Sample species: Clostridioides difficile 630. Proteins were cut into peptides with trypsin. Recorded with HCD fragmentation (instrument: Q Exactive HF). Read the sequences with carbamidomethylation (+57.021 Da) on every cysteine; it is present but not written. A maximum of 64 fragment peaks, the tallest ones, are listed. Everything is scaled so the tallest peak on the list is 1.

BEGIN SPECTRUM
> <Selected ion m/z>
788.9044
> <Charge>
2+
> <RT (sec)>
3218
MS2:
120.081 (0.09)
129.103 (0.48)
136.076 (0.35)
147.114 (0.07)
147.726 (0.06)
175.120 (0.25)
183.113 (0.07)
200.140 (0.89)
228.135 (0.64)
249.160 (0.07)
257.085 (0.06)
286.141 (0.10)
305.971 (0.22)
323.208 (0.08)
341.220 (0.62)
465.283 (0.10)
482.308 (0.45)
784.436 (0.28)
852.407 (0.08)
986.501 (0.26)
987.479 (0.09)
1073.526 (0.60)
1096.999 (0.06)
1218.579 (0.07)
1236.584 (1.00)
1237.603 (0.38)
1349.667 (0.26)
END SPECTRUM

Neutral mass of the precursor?
1575.794 Da, found by subtracting 1.00728 from the m/z and multiplying the difference by 2.

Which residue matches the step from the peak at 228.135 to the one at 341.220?
The residue matching the gap of 113.085 is leucine or isoleucine (L/I), residue mass 113.084.

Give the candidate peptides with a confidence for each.
1. NLIYSSDQSSPPLR 0.99

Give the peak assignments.
immonium Y: 136.076
y1: 175.120
a2: 200.140
b2: 228.135
b3-H2O: 323.208
b3: 341.220
y4-NH3: 465.283
y4: 482.308
y7: 784.436
y9: 986.501
y10: 1073.526
y11-H2O: 1218.579
y11: 1236.584
y12: 1349.667

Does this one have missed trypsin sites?
Zero.